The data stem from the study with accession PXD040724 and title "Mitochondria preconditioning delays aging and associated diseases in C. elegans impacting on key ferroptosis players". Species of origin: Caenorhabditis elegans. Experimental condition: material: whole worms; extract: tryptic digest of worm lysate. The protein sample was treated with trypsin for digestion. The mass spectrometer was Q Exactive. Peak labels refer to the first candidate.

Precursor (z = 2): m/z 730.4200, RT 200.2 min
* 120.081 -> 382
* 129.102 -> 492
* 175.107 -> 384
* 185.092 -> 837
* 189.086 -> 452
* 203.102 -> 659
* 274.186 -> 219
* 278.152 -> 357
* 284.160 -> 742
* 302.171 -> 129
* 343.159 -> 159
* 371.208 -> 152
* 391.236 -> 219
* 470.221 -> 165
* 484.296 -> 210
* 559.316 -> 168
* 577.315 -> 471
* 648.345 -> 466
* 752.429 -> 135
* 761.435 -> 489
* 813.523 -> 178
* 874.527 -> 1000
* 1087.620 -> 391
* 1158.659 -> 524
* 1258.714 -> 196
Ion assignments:
ion	m/z
y2+ +MK	278.152
y3+ +I	391.236
y4+ +W	577.315
y5+ +A	648.345
y6+ +L	761.435
y7+ +I	874.527
y9+ +NV	1087.620
y10+ +A	1158.659
b2+ +TT	203.102
b3+ +V	302.171
y1-H2O+	129.102
b2-H2O+	185.092
b3-H2O+	284.160
b5-NH3+	470.221
a2+	175.107
internal-LAW	371.208
Hits:
#1 TTVANVILAWIMK - 0.99
Chemical formula: C68H114N16O17S; Matched intensity: 78%; Backbone bonds with an ion: 9 of 12; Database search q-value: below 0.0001; Species: Caenorhabditis elegans